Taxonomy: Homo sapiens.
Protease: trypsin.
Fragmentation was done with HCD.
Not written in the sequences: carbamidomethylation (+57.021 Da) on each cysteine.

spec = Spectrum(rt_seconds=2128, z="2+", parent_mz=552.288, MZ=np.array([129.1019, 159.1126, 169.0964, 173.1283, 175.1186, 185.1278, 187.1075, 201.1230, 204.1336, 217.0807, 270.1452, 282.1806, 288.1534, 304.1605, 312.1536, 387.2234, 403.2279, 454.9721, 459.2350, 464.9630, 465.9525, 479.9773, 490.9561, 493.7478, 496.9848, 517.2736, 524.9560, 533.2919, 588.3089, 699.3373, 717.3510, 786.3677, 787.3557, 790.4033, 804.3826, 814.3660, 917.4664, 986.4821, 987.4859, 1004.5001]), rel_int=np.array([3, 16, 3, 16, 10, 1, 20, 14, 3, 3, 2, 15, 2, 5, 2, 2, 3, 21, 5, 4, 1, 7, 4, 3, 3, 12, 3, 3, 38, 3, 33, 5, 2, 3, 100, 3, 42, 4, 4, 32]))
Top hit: VSLSEANVER
Certainty: 75%
Next best: VSLSEANVQ[+0.9840]R [10%]
More than one sequence is compatible with the scan.
Neutral mass: 1102.561 Da
What each peak is for the leading candidate: y1 175.1186 | y2 304.1605 | y3 403.2279 | y4 517.2736 | y5 588.3089 | y6 717.3510 | y7 804.3826 | y8 917.4664 | y8 2+ 459.2350 | y9 1004.5001 | b2 187.1075 | b4 387.2234 | y6-H2O 699.3373 | y7-H2O 786.3677 | y7-NH3 787.3557 | y9-H2O 986.4821 | y9-H2O 2+ 493.7478 | b2-H2O 169.0964 | b3-H2O 282.1806 | a2 159.1126 | int(SL-CO) 173.1283 | int(SL) 201.1230 | int(SE) 217.0807 | int(SLS-H2O) 270.1452 | int(SLS) 288.1534 | y9-H2O isotope 987.4859